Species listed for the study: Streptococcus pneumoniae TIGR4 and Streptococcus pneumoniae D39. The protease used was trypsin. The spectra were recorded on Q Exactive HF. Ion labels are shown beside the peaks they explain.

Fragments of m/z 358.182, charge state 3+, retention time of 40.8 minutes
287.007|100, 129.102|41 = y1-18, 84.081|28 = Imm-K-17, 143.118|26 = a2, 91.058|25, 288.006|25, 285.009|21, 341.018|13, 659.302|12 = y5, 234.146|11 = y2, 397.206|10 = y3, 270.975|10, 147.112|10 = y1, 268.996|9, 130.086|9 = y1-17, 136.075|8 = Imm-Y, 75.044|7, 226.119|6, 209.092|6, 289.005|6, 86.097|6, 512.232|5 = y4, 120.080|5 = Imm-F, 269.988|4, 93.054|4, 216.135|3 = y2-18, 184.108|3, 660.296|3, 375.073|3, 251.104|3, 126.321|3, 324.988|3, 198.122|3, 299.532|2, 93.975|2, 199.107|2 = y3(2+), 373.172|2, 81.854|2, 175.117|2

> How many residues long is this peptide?
Its length is 9 residues.

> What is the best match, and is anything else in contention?
AVDKFDYSK (prob. 0.99)

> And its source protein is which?
RNA polymerase sigma factor SigA (sigA, P0A4I9, Streptococcus pneumoniae), residues 171 to 179.

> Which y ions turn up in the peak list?
y1, y2, y3, y4 and y5.

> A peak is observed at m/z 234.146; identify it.
The annotation at m/z 234.146 is y2, which stands for the last 2 residues (SK), charge 1+.

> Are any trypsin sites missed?
No cut occurred after K4, so the count is 1.